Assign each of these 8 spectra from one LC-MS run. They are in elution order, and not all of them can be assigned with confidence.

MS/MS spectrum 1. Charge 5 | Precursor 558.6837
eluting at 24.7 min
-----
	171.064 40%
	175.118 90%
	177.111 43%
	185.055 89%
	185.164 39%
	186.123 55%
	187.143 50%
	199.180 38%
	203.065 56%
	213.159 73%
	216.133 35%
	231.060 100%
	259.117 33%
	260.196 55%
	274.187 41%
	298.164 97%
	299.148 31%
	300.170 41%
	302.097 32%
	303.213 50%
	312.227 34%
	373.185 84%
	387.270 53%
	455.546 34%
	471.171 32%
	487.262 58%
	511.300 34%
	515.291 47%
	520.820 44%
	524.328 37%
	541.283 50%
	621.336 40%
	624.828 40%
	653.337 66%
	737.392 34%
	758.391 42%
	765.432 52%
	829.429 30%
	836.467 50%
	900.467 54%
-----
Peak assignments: y1 = 175.118, a2 = 203.065, b2 = 231.060, b5^2 = 259.117, y2 = 274.187, b3 = 302.097, y3 = 387.270, y4 = 524.328, y11-CH4SO^2 = 621.336, y10^2 = 624.828, y11^2 = 653.337, y19^3 = 758.391, y7-CH4SO = 765.432, y7 = 829.429, y8-CH4SO = 836.467, y8 = 900.467
Top candidate: DDASKPVHLTC[Carbamidomethyl]FIGYK[Carbamidomethyl]AGM[Oxidation]THIVR (speculative); or DDASKPVH[Carbamidomethyl]LTC[Carbamidomethyl]FIGYKAGM[Oxidation]THIVR (speculative); or DDASK[Carbamidomethyl]PVHLTC[Carbamidomethyl]FIGYKAGM[Oxidation]THIVR (speculative)

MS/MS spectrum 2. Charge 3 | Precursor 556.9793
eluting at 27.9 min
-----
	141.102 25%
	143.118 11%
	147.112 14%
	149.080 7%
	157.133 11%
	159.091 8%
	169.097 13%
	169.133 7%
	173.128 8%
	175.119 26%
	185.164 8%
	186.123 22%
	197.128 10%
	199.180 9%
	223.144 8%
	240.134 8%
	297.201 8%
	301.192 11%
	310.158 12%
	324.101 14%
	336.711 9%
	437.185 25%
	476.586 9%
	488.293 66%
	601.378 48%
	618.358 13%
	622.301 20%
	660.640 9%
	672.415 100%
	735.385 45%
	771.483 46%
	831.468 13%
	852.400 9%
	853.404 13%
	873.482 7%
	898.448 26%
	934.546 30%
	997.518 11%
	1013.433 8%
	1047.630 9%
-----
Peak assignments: b2-H2O^2 = 141.102, y1 = 175.119, b1 = 186.123, y5^2 = 301.192, int YC[Carbamidomethyl] = 324.101, y6^2 = 336.711, int LYC[Carbamidomethyl] = 437.185, y4 = 488.293, y5 = 601.378, b4 = 622.301, y6 = 672.415, b5 = 735.385, y7 = 771.483, b6 = 898.448, y8 = 934.546, b7 = 997.518, y9 = 1047.630
Top candidate: [Carbamidomethyl]-KLYC[Carbamidomethyl]IYVAIGQKR (tentative); or K[Carbamidomethyl]LYC[Carbamidomethyl]IYVAIGQKR (tentative)
Protein: ATP synthase subunit alpha, mitochondrial (blw, P35381); Taxon: Drosophila melanogaster

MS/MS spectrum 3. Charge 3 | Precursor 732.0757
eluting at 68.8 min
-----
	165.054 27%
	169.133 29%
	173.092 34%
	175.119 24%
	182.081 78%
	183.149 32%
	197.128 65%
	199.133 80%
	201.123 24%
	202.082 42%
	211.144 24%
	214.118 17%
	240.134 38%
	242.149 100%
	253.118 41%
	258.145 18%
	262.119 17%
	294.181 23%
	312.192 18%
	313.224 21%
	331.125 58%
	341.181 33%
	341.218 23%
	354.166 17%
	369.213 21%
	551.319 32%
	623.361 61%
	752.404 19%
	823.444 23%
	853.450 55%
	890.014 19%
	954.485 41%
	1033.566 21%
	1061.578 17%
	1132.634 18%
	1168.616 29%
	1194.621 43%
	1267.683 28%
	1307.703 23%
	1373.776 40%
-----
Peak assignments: y1 = 182.081, int TGV-H2O = 240.134, b3 = 242.149, y2 = 253.118, int TGV = 258.145, int PIT-H2O = 294.181, int PIT = 312.192, a4 = 313.224, b4 = 341.218, y3 = 354.166, int PITG = 369.213, b14 = 1373.776
Top candidate: AAVVNFTSSLAKLAPITGVTAY (good)
Modifications: none; Calculated mass: 2193.2045 Da; Bonds covered: 6 of 21; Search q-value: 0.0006; Termini: one end was not made by the enzyme

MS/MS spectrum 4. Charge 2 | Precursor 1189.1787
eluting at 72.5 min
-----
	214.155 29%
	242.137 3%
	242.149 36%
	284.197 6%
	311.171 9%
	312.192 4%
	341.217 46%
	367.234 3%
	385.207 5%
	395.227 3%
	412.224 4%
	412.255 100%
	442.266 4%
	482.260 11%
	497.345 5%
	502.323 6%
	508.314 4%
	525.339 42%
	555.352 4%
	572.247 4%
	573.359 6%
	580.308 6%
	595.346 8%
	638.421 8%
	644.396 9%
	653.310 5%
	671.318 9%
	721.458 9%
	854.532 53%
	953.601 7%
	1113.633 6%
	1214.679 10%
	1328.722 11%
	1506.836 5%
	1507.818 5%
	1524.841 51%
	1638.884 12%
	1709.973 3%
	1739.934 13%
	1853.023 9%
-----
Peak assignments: a2 = 214.155, b2 = 242.149, int LVA = 284.197, int NPV = 311.171, b3 = 341.217, int IAAE = 385.207, b4 = 412.255, int IITN = 442.266, int PIAAE = 482.260, a5 = 497.345, y4 = 502.323, b5 = 525.339, y5-H2O = 555.352, int PVNTC[Carbamidomethyl] = 572.247, y5 = 573.359, int PIAAEI = 595.346, b6 = 638.421, y6 = 644.396, int PVNTC[Carbamidomethyl]V = 671.318, b7-H2O = 721.458, y8 = 854.532, y9 = 953.601, y10 = 1113.633, y11 = 1214.679, y12 = 1328.722, y14-H2O = 1506.836, y14-NH3 = 1507.818, y14 = 1524.841, y15 = 1638.884, y16 = 1739.934, y17 = 1853.023
Top candidate: [Carbamidomethyl]-ALVAIITNPVNTC[Carbamidomethyl]VPIAAEILK (fair)

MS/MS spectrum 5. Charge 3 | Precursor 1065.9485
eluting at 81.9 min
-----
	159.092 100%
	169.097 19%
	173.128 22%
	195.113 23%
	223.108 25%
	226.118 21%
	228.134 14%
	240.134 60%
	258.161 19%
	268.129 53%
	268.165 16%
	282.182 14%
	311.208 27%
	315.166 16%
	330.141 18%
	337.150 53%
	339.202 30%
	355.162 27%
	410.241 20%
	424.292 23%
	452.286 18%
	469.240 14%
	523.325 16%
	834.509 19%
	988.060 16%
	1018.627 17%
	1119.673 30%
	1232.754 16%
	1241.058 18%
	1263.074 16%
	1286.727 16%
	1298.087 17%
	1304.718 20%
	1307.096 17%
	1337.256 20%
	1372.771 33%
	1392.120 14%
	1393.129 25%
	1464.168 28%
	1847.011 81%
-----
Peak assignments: int GPA = 226.118, b3 = 268.165, int PAL = 282.182, a4 = 311.208, b4 = 339.202, a5 = 424.292, b5 = 452.286, b6 = 523.325, y7 = 834.509, y18^2 = 988.060, y9 = 1018.627, y10 = 1119.673, y11 = 1232.754, y24^2 = 1286.727, y25^2 = 1337.256, y26^2 = 1372.771, y17 = 1847.011
Top candidate: LGPALATGNTIVLKPAEQ[Deamidated]TSLTALYIAQLVK (good)
Modifications: deamidation on Q18; Calculated mass: 3194.8166 Da; Bonds covered: 11 of 30; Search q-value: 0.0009

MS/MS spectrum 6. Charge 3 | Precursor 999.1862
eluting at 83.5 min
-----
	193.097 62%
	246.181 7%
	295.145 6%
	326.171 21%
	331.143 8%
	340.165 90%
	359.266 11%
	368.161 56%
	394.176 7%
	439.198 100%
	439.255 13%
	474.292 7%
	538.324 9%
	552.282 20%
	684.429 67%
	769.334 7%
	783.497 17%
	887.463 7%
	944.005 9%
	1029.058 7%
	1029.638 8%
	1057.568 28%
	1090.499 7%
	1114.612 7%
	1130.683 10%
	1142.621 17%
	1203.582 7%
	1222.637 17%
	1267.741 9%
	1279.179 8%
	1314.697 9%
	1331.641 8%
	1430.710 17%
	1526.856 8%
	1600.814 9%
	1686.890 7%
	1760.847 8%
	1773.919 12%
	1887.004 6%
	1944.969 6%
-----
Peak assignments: a1 = 193.097, y2 = 246.181, int PLD = 326.171, int LC[Carbamidomethyl]G = 331.143, a2 = 340.165, y3 = 359.266, b2 = 368.161, b3 = 439.198, int PLDL = 439.255, y4 = 474.292, int PLDLV = 538.324, b4 = 552.282, y6 = 684.429, b6 = 769.334, y7 = 783.497, y16^2 = 887.463, y17^2 = 944.005, y19^2 = 1029.058, y9 = 1029.638, y20^2 = 1057.568, y10 = 1130.683, y22^2 = 1142.621, b11 = 1222.637, y11 = 1267.741, y24^2 = 1279.179, y25^2 = 1314.697, y14 = 1526.856, y15 = 1686.890, y16 = 1773.919, y17 = 1887.004
Top candidate: [Carbamidomethyl]-YFALC[Carbamidomethyl]GIGGILSC[Carbamidomethyl]GTTHTFVVPLDLVK (fair)

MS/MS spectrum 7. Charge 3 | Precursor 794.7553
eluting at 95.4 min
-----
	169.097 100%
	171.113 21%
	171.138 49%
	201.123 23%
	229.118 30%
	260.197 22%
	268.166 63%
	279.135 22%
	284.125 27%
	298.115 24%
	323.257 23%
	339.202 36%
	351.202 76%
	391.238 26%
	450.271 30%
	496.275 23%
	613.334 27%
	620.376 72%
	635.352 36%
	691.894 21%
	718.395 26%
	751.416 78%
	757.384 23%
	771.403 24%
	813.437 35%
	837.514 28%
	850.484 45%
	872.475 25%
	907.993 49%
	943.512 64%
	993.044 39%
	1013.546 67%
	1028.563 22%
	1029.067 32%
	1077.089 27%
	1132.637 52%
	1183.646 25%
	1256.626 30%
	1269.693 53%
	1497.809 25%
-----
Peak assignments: none made
Top candidate: no confident match

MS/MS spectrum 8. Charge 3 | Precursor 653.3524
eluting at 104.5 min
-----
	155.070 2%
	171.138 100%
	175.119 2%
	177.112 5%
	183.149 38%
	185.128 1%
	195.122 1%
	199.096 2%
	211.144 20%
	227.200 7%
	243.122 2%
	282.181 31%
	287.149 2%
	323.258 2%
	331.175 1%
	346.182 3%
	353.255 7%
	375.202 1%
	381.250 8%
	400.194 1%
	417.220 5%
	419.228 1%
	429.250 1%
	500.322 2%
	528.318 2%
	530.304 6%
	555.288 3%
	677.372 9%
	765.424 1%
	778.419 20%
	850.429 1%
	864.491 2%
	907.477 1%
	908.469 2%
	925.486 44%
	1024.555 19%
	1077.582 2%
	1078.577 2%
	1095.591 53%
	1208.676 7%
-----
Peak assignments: b5 = 555.288, b7 = 765.424, y7 = 850.429, b8 = 864.491
Top candidate: [Carbamidomethyl]-KPTGNPLVLMMAWLMAK (speculative)

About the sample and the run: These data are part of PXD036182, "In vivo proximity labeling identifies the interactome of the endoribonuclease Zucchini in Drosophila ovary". Organism(s): Drosophila melanogaster. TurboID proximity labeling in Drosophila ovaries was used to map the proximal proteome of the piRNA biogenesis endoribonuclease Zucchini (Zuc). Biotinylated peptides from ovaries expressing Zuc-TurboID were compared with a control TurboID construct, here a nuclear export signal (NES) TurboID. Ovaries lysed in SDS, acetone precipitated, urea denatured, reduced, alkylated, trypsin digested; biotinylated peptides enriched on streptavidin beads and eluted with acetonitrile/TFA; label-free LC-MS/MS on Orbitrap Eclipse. The sample: material: ovary; genotype: transgenic Zucchini-TurboID; treatment: bait: Zucchini-TurboID; extract: streptavidin-enriched biotinylated peptides. The enzyme used for digestion was trypsin. How were the spectra acquired? On Orbitrap Eclipse, using HCD.